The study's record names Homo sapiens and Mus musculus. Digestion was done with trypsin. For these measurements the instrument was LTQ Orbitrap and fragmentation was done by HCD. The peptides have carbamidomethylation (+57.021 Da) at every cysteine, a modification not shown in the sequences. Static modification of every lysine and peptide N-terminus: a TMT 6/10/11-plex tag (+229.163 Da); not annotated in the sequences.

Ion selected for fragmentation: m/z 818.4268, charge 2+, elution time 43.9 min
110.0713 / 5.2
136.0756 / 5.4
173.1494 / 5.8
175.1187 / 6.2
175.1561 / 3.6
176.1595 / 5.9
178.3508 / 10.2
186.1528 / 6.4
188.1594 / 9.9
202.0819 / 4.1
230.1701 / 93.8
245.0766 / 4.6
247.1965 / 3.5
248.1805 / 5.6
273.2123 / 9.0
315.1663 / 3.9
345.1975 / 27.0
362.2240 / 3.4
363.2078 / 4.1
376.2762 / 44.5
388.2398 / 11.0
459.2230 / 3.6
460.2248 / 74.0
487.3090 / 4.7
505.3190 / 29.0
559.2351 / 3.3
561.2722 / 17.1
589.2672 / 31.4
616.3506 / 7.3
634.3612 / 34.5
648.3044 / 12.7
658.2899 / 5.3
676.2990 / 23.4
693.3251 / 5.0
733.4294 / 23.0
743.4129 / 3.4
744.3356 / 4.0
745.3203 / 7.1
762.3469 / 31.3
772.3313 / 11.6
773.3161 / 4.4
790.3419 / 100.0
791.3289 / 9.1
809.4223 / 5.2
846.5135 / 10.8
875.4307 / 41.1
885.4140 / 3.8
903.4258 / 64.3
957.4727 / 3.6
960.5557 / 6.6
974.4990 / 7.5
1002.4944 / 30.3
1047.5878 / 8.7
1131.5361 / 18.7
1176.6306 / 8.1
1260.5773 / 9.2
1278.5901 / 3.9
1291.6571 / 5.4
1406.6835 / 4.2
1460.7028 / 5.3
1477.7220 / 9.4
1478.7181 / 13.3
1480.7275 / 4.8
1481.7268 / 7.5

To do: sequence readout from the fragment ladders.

Charge 2+ and m/z 818.4268 put the neutral mass of the precursor at 1634.839 Da.

y ladder, starting at 19.018 for water plus a proton, read from the C-terminus:
y1 376.2762: +357.2584 = K(+229.16)
y2 505.3190: +129.0428 = E
y3 634.3612: +129.0422 = E
y4 733.4294: +99.0682 = V
y5 846.5135: +113.0841 = L/I
y6 960.5557: +114.0422 = N
y7 1047.5878: +87.0321 = S
y8 1176.6306: +129.0428 = E
y9 1291.6571: +115.0265 = D
Last y ion to whole peptide (MH+): 344.19 = D with the terminal +229.16

Start at 1.007 (a proton) and follow the b series from the N-terminus:
b1 345.1975: +344.1902 = D with the terminal +229.16
b2 460.2248: +115.0273 = D
b3 589.2672: +129.0424 = E
b4 676.2990: +87.0318 = S
b5 790.3419: +114.0429 = N
b6 903.4258: +113.0839 = L/I
b7 1002.4944: +99.0686 = V
b8 1131.5361: +129.0417 = E
b9 1260.5773: +129.0412 = E
The last b ion falls 357.26 short of MH+ minus water, which corresponds to K(+229.16)

The matched peptide is DDESNLVEEK, calculated mass 1634.840 Da. The ladders do not distinguish L from I.

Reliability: 99%
Interpreted peaks: 202.0819 SN internal, 230.1701 intact tag, 245.0766 DE internal, 315.1663 SNL internal, 345.1975 b1+, 376.2762 y1+, 460.2248 b2+, 487.3090 y2-H2O+, 505.3190 y2+, 561.2722 a3+, 589.2672 b3+, 616.3506 y3-H2O+, 634.3612 y3+, 648.3044 a4+, 658.2899 b4-H2O+, 676.2990 b4+, 733.4294 y4+, 762.3469 a5+, 772.3313 b5-H2O+, 773.3161 b5-NH3+, 790.3419 b5+, 809.4223 p-H2O++, 846.5135 y5+, 875.4307 a6+, 885.4140 b6-H2O+, 903.4258 b6+, 960.5557 y6+, 974.4990 a7+, 1002.4944 b7+, 1047.5878 y7+, 1131.5361 b8+, 1176.6306 y8+, 1260.5773 b9+, 1291.6571 y9+